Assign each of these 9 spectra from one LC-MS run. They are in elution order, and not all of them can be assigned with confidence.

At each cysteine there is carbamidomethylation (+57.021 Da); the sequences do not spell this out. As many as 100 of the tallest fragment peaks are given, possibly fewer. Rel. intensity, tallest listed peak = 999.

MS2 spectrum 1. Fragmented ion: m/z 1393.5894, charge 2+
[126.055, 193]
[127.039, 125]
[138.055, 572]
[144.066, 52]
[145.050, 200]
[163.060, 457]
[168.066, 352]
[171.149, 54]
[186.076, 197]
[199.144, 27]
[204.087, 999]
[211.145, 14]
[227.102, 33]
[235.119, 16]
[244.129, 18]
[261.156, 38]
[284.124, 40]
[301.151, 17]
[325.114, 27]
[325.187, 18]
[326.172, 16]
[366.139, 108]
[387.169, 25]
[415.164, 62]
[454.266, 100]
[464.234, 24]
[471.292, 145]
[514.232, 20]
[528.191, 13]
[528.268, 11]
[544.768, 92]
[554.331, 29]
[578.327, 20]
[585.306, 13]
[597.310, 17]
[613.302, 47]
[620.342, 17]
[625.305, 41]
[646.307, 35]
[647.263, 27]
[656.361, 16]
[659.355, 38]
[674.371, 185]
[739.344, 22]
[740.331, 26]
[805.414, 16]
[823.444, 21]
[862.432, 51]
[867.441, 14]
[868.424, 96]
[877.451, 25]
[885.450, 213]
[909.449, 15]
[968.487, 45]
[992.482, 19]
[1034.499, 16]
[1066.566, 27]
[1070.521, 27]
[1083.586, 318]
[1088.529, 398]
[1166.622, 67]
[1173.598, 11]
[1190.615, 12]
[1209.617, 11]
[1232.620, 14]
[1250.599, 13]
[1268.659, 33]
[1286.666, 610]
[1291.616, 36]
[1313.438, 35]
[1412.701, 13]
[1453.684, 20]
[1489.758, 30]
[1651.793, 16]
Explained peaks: none
Potential peptides: unassigned
Observed mass: 2785.164 Da

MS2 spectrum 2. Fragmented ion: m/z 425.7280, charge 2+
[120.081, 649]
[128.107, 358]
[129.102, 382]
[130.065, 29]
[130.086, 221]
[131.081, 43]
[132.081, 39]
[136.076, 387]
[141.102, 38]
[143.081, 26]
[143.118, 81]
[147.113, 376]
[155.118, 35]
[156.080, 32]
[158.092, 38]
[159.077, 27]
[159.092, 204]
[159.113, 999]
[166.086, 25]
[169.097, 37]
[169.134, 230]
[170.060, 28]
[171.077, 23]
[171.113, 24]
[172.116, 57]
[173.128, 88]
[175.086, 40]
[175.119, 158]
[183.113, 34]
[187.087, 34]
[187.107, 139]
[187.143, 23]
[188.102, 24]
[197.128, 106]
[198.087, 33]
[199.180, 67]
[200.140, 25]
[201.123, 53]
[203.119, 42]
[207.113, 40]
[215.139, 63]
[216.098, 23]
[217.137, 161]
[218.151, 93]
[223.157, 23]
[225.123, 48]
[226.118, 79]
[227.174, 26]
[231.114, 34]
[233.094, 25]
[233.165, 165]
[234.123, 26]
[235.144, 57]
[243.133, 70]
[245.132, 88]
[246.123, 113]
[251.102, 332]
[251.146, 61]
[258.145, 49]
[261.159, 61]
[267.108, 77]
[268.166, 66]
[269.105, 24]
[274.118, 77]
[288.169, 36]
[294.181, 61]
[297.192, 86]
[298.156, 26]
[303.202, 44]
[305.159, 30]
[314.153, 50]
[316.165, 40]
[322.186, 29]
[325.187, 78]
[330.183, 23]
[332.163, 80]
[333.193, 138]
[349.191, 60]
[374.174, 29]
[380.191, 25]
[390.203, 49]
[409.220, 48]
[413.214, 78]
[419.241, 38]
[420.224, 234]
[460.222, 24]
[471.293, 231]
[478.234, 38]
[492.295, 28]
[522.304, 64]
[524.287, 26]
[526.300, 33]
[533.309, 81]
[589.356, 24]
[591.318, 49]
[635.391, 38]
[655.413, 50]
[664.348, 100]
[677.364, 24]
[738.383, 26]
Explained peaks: 147.113 y1 +K; 333.193 y2 +W; 420.224 y3 +S; 533.309 y4 +I; 664.348 y5 +M; 187.107 b2 +SV; 129.102 y1-H2O; 130.086 y1-NH3; 316.165 y2-NH3; 169.097 b2-H2O; 159.113 a2; 314.153 MIS-H2O internal; 332.163 MIS internal; 159.092 imm. W
Potential peptides:
* SVMISWK | high
Mods: none
Share of listed intensity explained: 33%
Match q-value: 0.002
Organism: Treponema denticola
Observed mass: 849.441 Da
Stretches of unproven order: S1-V2

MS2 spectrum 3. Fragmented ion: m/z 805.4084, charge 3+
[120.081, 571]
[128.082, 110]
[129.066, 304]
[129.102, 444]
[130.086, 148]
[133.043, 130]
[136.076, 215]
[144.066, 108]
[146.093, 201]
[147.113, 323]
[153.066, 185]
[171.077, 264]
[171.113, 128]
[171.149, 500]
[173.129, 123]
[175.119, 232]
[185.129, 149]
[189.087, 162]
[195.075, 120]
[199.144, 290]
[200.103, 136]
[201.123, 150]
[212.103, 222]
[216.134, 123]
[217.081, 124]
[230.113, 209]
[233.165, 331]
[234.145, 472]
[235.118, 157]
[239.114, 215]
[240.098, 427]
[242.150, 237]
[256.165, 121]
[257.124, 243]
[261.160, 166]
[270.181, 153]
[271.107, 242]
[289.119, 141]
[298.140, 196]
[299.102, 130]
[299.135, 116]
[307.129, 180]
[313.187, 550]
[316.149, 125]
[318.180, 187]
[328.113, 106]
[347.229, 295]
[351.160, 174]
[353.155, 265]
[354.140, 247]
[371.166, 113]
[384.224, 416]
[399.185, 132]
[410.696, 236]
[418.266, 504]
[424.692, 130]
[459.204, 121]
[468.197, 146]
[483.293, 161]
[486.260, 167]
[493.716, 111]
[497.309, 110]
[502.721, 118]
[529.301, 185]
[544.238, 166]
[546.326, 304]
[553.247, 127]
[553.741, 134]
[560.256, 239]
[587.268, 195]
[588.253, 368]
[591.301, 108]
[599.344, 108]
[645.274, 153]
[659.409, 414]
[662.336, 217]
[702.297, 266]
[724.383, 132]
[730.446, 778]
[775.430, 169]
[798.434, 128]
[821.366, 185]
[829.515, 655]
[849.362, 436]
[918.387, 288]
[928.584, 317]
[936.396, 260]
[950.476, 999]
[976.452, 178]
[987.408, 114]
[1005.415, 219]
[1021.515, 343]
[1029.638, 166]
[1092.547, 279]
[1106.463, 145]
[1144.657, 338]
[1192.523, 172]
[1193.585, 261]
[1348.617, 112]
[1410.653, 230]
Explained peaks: none
Potential peptides: no peptide assigned
Observed mass: 2413.203 Da

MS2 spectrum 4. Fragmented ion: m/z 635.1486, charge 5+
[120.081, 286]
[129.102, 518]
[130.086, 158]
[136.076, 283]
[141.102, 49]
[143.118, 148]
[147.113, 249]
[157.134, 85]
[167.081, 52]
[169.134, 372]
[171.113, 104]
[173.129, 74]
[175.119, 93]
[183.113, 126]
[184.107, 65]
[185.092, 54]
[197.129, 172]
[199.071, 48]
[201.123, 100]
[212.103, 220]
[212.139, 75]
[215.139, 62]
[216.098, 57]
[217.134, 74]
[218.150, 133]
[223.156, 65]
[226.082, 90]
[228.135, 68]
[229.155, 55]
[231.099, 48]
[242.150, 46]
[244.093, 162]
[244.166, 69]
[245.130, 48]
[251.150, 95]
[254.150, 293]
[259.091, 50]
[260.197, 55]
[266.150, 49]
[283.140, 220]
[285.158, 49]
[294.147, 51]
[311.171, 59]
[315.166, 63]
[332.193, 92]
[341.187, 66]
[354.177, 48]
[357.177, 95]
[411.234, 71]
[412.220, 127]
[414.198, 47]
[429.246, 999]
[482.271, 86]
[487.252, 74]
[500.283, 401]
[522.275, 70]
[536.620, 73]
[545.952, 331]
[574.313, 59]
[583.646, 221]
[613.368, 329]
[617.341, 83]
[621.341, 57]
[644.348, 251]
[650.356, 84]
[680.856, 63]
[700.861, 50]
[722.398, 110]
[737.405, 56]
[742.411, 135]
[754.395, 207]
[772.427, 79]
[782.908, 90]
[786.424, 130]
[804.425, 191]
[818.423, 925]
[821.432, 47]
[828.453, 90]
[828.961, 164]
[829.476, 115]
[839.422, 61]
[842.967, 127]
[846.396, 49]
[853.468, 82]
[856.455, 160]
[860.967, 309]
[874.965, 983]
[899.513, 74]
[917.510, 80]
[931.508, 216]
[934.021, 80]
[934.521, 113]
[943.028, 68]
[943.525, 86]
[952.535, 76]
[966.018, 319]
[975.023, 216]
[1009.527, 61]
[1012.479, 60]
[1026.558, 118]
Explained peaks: none
Potential peptides: not identified
Observed mass: 3170.707 Da

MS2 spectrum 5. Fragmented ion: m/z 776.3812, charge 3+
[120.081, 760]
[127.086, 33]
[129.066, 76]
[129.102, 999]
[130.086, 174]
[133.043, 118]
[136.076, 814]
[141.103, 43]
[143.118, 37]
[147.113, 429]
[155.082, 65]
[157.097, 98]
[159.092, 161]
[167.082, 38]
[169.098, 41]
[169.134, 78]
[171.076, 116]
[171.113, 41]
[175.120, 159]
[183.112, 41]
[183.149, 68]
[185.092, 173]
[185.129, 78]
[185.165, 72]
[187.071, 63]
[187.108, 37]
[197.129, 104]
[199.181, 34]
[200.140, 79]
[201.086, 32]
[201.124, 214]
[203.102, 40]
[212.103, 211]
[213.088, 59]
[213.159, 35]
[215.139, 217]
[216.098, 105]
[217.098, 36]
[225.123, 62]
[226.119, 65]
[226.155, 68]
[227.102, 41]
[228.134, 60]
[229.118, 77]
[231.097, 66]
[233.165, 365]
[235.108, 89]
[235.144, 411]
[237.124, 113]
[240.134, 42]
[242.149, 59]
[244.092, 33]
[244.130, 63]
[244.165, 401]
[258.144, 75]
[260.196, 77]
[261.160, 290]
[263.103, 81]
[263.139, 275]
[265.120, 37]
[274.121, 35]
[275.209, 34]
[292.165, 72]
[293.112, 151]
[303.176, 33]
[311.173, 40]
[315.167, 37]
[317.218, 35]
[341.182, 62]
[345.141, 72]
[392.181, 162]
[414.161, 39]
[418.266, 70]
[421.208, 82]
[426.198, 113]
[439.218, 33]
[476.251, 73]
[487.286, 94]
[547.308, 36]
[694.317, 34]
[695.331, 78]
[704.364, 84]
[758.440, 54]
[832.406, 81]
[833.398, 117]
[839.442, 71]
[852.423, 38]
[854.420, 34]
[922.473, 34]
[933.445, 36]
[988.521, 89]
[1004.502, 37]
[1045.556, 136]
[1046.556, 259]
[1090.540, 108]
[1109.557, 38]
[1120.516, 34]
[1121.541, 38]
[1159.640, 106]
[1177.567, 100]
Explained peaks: none
Potential peptides: unassigned
Observed mass: 2326.122 Da

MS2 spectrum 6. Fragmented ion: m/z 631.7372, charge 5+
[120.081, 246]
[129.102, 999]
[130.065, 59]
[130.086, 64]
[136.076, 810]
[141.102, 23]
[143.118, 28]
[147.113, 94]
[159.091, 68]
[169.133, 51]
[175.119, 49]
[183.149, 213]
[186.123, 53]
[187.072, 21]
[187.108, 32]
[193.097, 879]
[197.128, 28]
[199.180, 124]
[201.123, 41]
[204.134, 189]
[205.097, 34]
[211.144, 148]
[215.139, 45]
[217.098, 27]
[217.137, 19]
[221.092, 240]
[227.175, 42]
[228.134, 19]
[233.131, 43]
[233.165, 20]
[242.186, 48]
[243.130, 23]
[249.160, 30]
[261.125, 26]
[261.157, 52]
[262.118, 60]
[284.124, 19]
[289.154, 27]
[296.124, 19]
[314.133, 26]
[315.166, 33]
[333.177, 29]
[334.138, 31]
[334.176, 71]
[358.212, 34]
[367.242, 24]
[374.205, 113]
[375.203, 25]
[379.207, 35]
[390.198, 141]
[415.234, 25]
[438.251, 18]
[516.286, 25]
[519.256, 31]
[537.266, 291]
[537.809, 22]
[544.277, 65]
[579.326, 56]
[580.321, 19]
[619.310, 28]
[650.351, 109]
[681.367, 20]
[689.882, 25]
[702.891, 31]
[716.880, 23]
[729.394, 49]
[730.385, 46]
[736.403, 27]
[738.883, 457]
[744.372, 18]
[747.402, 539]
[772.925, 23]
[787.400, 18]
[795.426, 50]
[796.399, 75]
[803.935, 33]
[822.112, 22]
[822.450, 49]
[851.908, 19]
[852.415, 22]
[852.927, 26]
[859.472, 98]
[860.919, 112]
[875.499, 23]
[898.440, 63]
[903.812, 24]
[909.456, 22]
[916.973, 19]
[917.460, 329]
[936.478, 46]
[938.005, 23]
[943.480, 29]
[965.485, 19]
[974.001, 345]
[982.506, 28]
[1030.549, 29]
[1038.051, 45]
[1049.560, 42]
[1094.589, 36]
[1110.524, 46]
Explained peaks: 147.113 y1 +K; 204.134 y2 +G; 333.177 y3 +E; 390.198 y4 +G; 537.266 y5 +F; 650.351 y6 +L; 747.402 y7 +P; 374.205 y7^2+; 875.499 y8 +K; 438.251 y8^2+; 1049.560 y18^2+; 822.112 y21^3+ +PIR; 221.092 b2 +GY; 334.176 b3 +L; 129.102 y1-H2O; 130.086 y1-NH3; 186.123 y2-H2O; 187.108 y2-NH3; 315.166 y3-H2O; 519.256 y5-H2O; 729.394 y7-H2O; 193.097 a2; 183.149 PI-CO internal; 187.072 GE internal; 199.180 LL-CO internal; 205.097 FG internal; 211.144 PI internal; 227.175 LL internal; 233.165 LF-CO internal; 242.186 LK internal; 261.157 LF internal; 334.138 FGE internal; 358.212 PLF internal; 367.242 PIR internal; 415.234 PLFG internal; 544.277 PLFGE internal; 579.326 PIRPD internal; 120.081 imm. F; 136.076 imm. Y; 159.091 imm. W; 822.450 y21^3+ 13C
Potential peptides:
* GYLLEDPIRPDRPLETWDLKPLFGEGK | high
Mods: none
Share of listed intensity explained: 67%
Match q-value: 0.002
Organism: Treponema denticola
Observed mass: 3153.650 Da
Stretches of unproven order: G1-Y2, L4-D6, P7-R9, P10-L19

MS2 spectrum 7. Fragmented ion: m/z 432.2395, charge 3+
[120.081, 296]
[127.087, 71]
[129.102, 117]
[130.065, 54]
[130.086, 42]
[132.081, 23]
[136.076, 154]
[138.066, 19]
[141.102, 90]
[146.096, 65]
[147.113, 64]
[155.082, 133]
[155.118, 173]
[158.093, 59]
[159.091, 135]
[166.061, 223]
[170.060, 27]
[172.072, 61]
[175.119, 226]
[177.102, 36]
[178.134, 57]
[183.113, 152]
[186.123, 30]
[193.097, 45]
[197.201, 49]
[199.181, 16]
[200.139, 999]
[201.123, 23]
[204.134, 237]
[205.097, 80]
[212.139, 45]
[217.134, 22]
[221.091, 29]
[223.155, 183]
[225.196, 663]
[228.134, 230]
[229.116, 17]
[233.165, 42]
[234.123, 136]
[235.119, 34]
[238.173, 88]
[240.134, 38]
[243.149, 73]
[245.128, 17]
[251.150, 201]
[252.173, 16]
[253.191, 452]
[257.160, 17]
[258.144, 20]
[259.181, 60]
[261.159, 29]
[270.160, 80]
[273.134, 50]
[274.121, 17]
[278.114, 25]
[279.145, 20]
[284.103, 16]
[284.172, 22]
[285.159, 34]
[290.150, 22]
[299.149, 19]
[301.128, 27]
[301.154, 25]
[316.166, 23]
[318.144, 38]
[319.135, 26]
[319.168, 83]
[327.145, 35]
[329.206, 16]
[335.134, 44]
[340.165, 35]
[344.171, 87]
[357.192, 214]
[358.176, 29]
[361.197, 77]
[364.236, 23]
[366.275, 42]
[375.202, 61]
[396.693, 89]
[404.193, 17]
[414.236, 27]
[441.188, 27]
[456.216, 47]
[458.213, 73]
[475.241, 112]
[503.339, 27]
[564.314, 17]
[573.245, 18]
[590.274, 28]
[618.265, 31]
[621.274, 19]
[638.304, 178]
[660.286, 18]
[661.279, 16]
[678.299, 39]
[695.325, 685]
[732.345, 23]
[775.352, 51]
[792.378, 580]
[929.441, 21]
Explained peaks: none
Potential peptides: no confident match
Observed mass: 1293.697 Da

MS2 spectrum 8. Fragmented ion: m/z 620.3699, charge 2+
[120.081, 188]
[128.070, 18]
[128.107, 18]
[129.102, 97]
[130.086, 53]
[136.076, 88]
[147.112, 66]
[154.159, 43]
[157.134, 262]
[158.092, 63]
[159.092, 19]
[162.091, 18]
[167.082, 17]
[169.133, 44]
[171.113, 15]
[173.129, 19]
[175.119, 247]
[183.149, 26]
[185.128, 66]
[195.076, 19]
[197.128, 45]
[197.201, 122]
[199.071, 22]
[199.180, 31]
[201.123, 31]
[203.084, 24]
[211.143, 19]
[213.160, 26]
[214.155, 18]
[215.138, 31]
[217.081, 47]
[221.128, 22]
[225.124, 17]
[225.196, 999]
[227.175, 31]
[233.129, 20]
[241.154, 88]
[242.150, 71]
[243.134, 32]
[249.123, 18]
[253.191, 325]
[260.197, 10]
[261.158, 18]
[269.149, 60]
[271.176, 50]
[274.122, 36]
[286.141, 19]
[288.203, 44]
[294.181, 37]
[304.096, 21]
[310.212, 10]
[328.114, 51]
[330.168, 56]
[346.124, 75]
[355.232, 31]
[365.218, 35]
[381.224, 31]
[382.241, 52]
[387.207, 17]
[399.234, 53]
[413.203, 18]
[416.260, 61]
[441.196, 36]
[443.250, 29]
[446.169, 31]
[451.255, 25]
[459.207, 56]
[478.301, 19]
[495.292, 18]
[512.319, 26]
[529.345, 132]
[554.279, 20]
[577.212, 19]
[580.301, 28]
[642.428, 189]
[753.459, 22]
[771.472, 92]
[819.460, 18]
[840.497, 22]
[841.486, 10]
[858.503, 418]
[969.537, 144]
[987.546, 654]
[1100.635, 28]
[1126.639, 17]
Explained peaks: none
Potential peptides: not identified
Observed mass: 1238.725 Da

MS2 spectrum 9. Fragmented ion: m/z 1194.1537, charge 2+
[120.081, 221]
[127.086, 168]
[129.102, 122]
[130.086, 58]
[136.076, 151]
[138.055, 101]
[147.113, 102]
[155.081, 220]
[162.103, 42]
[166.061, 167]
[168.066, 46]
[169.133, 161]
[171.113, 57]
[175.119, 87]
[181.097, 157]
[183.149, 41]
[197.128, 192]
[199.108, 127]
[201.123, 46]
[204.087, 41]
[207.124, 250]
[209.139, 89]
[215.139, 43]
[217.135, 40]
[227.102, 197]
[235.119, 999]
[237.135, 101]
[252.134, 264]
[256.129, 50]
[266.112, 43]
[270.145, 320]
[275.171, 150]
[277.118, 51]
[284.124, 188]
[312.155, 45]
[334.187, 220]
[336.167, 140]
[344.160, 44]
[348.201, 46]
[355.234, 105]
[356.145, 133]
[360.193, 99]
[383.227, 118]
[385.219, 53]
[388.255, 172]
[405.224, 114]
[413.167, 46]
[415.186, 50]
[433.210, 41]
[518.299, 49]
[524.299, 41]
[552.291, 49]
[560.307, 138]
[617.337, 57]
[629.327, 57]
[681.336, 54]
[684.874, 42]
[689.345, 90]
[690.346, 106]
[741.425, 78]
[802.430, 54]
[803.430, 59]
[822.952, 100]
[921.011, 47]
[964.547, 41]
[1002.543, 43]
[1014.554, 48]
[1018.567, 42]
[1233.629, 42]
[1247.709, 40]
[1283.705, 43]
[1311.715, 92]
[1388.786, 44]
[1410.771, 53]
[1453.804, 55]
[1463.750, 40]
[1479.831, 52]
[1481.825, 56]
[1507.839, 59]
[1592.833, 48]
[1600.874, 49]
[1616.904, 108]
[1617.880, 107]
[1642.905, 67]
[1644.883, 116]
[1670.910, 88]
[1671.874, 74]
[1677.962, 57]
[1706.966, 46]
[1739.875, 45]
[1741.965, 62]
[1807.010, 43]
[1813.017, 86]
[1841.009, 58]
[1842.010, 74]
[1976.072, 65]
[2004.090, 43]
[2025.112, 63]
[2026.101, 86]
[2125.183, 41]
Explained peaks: none
Potential peptides: no confident match
Observed mass: 2386.293 Da

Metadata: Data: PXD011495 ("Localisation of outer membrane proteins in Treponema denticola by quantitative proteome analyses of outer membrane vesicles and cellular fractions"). Sample species: Treponema denticola ATCC 35405. Recorded for this sample: strain: ATCC 35405. Proteolysis was carried out with trypsin. Data acquired on Q Exactive.